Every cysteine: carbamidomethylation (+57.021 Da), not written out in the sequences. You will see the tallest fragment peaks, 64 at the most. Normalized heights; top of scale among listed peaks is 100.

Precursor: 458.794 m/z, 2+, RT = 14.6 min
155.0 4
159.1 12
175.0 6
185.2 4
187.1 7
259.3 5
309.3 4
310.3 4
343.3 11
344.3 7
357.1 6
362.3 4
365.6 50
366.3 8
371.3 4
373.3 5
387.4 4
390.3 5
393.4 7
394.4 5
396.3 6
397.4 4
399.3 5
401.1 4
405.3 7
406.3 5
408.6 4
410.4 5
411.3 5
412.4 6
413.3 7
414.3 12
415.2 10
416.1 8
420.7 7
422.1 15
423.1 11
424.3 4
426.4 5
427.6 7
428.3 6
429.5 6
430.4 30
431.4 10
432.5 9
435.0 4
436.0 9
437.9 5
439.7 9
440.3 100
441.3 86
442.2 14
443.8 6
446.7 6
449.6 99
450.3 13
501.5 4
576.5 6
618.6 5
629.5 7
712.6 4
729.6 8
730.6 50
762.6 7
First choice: SVTQK(+8)PIK(+8) - firm
Mods: a heavy SILAC label on K5 and a heavy SILAC label on K8; Theoretical neutral mass: 915.5724 Da; Matched intensity: 30%; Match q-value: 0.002; Protein: Signal recognition particle protein (ffh, A0A0H3K7R7); Position in protein: 265-272; Order taken from the database: S1-V2, P6-I7
Peak identities:
155.0 4 ?
159.1 12 a2+
175.0 6 ?
185.2 4 ?
187.1 7 ?
259.3 5 ?
309.3 4 ?
310.3 4 ?
343.3 11 ?
344.3 7 ?
357.1 6 ?
362.3 4 ?
365.6 50 y3+
366.3 8 ?
371.3 4 ?
373.3 5 ?
387.4 4 ?
390.3 5 ?
393.4 7 ?
394.4 5 ?
396.3 6 ?
397.4 4 ?
399.3 5 b4-NH3+
401.1 4 ?
405.3 7 ?
406.3 5 ?
408.6 4 ?
410.4 5 ?
411.3 5 ?
412.4 6 ?
413.3 7 ?
414.3 12 ?
415.2 10 ?
416.1 8 ?
420.7 7 ?
422.1 15 ?
423.1 11 ?
424.3 4 ?
426.4 5 ?
427.6 7 ?
428.3 6 ?
429.5 6 ?
430.4 30 ?
431.4 10 ?
432.5 9 ?
435.0 4 ?
436.0 9 ?
437.9 5 ?
439.7 9 ?
440.3 100 ?
441.3 86 ?
442.2 14 ?
443.8 6 ?
446.7 6 ?
449.6 99 precursor-H2O++
450.3 13 ?
501.5 4 y4+
576.5 6 ?
618.6 5 ?
629.5 7 y5+
712.6 4 y6-H2O+
729.6 8 ?
730.6 50 y6+
762.6 7 b7+

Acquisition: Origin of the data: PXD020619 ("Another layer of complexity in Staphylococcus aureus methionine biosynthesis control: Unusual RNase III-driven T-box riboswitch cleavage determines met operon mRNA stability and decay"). Species: Staphylococcus aureus subsp. aureus str. Newman. Enzymatic digestion was performed using trypsin. For these spectra the fragmentation method was CID. MS2 resolution: low (0.5 m/z tolerance).